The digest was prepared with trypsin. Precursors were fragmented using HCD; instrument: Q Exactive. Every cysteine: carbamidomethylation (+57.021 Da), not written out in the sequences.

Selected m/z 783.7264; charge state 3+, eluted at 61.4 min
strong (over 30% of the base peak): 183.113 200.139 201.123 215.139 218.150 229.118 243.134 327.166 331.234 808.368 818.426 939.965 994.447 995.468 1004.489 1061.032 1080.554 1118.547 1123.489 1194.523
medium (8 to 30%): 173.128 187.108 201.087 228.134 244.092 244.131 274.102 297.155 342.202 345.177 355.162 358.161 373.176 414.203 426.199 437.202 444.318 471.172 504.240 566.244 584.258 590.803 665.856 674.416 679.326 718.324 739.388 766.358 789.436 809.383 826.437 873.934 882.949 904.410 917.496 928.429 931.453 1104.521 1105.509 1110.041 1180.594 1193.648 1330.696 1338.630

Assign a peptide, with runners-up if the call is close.
IDLENEGTFHLYQDTEILAK - confident, 99%

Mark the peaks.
{"229.118": "b2+", "201.123": "a2+", "939.965": "y16++", "818.426": "y14++", "1004.489": "y17++", "1118.547": "y19++", "200.139": "y2-H2O+", "1061.032": "y18++", "218.150": "y2+", "331.234": "y3+", "1080.554": "y9+", "243.134": "internal-LE", "215.139": "internal-LE-CO", "1193.648": "y10+", "342.202": "b3+", "917.496": "y8+", "1330.696": "y11+", "882.949": "y15++", "931.453": "y16-NH3++", "444.318": "y4+", "1110.041": "y19-NH3++", "674.416": "y6+", "789.436": "y7+", "665.856": "y11++", "244.092": "internal-EN", "358.161": "internal-DLE", "739.388": "y12++", "873.934": "y15-H2O++"}
Probably co-isolated: ESGVAEWELEMMR, 2+, precursor 783.85. Ions: b3+ 274.102, y3+ 437.202, y4+ 566.244, y5+ 679.326, y6+ 808.368, y7+ 994.447, y8+ 1123.489, y9+ 1194.523